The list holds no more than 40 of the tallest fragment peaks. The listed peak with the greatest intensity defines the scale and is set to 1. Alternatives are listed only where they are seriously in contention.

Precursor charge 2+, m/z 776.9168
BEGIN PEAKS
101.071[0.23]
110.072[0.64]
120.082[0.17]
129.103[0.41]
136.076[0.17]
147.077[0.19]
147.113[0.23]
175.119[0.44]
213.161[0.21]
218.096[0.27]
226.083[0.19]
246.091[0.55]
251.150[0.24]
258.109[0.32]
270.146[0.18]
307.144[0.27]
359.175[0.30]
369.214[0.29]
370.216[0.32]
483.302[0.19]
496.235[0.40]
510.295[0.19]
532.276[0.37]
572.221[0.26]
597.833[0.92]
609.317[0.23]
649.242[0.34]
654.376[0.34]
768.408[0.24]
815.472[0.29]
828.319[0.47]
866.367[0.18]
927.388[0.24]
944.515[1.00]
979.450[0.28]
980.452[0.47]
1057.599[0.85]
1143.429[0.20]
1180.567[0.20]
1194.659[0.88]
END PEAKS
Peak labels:
175.12	y_1
815.47	y_7
944.52	y_8
1057.60	y_9
1194.66	y_10
597.83	y_10^2+
654.38	y_11^2+
246.09	b_2
359.18	b_3
496.24	b_4
609.32	b_5
218.10	a_2
768.41	parent-NH3^2+
251.15	internal IH
258.11	internal QE
101.07	immonium Q
110.07	immonium H
Putative peptide: NMIHIEAQEAIKR (99%)
PTMs: none
Chemical formula: C66H113N21O20S
Mass error: -0.1 ppm
Explained intensity: 57%
Source protein: PDZ and LIM domain protein 5-like isoform X1 (LOC116308055, A0A6P8J2Q6)
Location: 64-76

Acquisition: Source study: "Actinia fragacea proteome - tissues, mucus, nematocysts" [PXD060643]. Species sampled: Actinia fragacea. Digestion of the proteins employed trypsin. Instrument and fragmentation method: Q Exactive HF, HCD.